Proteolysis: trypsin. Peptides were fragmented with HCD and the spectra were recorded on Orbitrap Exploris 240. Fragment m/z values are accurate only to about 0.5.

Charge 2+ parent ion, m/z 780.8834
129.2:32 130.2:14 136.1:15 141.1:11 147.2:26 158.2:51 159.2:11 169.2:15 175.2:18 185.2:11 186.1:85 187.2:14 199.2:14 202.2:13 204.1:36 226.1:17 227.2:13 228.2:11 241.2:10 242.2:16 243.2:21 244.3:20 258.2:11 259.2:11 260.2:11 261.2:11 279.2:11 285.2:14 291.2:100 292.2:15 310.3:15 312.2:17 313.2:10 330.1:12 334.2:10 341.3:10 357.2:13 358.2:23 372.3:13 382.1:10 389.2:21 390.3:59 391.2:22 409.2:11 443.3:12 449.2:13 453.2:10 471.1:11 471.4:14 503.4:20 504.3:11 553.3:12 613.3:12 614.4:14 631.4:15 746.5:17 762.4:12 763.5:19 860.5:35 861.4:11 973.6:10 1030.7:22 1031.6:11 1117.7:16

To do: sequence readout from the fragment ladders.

At charge 2+, a precursor m/z of 780.8834 gives a neutral mass of 1559.752 Da.

With water plus a proton (19.018) as the starting point, the y ladder from the C-terminus reads:
y1 147.2: +128.2 = K/Q
y2 204.1: +56.9 = G
y3 291.2: +87.1 = S
y4 390.3: +99.1 = V
y5 503.4: +113.1 = L/I
y6 631.4: +128.0 = K/Q
y7 746.5: +115.1 = D
y8 860.5: +114.0 = N
y9 973.6: +113.1 = L/I
y10 1030.7: +57.1 = G
y11 1117.7: +87.0 = S
The whole peptide (MH+) lies 443.1 above the last y ion, matching unidentified residues

b series, read from the N-terminus, beginning at a proton (1.007):
b2 186.1: +185.1 = a gap (could be A + N, or G + K/Q, in either order)
b3 243.2: +57.1 = G
b4 330.1: +86.9 = S

From b 330.1, y 1117.7 and the neutral mass: 114.0 = N

From these steps alone: [185.1]GSNSGLND(K/Q)LVSG(K/Q). L stands for leucine or isoleucine, which have the same mass.

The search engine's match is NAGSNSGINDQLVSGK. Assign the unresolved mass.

NA weighs 185.080, for the gap of 185.1.
Calculated mass 1559.754 Da; observed 1559.752 Da.

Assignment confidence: 0.99
Fragment matches: y1-H2O (129.2); y1 (147.2); a2 (158.2); b2-NH3 (169.2); b2 (186.1); y2 (204.1); b3-NH3 (226.1); b3 (243.2); y3 (291.2); b4-H2O (312.2); b4 (330.1); y4-H2O (372.3); y4 (390.3); y4 iso1 (391.2); y5 (503.4); y6-NH3 (614.4); y6 (631.4); y7 (746.5); y8 (860.5); y8 iso1 (861.4); y9 (973.6); y10 (1030.7); y10 iso1 (1031.6); y11 (1117.7)